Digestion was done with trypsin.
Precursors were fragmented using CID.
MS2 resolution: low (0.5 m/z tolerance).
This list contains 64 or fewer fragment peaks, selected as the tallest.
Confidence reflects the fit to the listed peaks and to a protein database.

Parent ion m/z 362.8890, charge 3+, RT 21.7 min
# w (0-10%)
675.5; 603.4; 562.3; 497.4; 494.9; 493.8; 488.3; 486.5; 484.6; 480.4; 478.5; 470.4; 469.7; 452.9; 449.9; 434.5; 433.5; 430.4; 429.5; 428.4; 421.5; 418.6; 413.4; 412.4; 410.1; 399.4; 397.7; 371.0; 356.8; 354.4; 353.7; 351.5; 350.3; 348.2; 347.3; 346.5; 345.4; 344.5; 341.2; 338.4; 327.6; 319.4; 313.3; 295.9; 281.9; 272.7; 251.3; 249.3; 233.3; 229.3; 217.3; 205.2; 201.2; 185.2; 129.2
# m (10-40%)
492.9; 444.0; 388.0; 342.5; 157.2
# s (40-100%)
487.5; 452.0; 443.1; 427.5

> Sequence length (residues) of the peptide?
Residues: 10.

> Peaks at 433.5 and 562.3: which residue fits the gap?
The residue mass of glutamate (E) is 129.0, which matches the gap of 128.8.

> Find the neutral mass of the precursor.
A neutral mass of 1085.645 Da follows from (m/z − 1.00728) × 3.

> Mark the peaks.
a2 at 157.2 | b2 at 185.2 | b3 at 313.3 | y6++ at 338.4 | y7++ at 388.0 | b4 at 412.4 | b4 M+1 at 413.4 | y4 at 433.5 | y8++ at 452.0 | y9++ at 487.5 | y5 at 562.3

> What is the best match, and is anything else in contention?
LAQVIESAKK, 99%